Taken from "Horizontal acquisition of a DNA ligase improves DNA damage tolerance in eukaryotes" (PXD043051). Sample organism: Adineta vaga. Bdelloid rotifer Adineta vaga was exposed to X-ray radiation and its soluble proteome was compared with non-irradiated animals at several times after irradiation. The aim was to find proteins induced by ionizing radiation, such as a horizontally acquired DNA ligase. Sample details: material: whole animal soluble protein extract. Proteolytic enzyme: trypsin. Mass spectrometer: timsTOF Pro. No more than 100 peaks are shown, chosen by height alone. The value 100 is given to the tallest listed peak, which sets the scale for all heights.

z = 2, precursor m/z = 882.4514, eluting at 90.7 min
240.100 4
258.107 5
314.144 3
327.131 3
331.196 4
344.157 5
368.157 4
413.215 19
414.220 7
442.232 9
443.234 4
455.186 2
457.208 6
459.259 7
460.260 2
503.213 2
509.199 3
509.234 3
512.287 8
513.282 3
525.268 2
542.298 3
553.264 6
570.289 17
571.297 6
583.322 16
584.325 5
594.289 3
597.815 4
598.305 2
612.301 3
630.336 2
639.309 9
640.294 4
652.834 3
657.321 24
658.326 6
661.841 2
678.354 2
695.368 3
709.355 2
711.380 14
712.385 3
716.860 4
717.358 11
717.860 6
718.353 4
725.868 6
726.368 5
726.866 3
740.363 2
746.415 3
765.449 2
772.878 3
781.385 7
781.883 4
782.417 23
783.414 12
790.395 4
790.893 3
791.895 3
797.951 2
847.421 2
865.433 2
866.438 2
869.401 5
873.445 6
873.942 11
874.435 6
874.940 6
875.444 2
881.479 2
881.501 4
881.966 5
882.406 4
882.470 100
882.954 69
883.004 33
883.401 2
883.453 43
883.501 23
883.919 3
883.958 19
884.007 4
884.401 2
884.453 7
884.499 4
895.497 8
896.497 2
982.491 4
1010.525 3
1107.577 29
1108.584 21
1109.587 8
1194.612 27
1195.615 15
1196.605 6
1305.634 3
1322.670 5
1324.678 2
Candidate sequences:
1) AIEQQSPDIAQAVHEK, probability 50%
2) ALEQQSPDIAQAVHEK, probability 50%
These differ only by I and L, which have the same mass.
Assigned peaks, taking the likeliest candidate:
240.100 → EQ-18 internal
258.107 → EQ internal
344.157 → QQS internal
413.215 → y3
414.220 → y3 13C
442.232 → b4
443.234 → b4 13C
512.287 → y4
525.268 → PDIAQ internal
542.298 → a5
553.264 → b5-17
570.289 → b5
571.297 → b5 13C
583.322 → y5
584.325 → y5 13C
597.815 → y11^2+
639.309 → b6-18
640.294 → b6-17
652.834 → y12-18^2+
657.321 → b6
658.326 → b6 13C
661.841 → y12^2+
711.380 → y6
712.385 → y6 13C
716.860 → y13-18^2+
717.358 → y13-17^2+
717.860 → y13-17^2+ 13C
725.868 → y13^2+
726.368 → y13^2+ 13C
726.866 → y13^2+ 13C2
781.385 → y14-18^2+
781.883 → y14-18^2+ 13C
782.417 → y7
783.414 → y7 13C
790.395 → y14^2+
790.893 → y14^2+ 13C
869.401 → b8
873.445 → p-18^2+
873.942 → p-17^2+
895.497 → y8
896.497 → y8 13C
982.491 → b9
1010.525 → y9
1107.577 → y10
1108.584 → y10 13C
1109.587 → y10 13C2
1194.612 → y11
1195.615 → y11 13C
1305.634 → y12-17
1322.670 → y12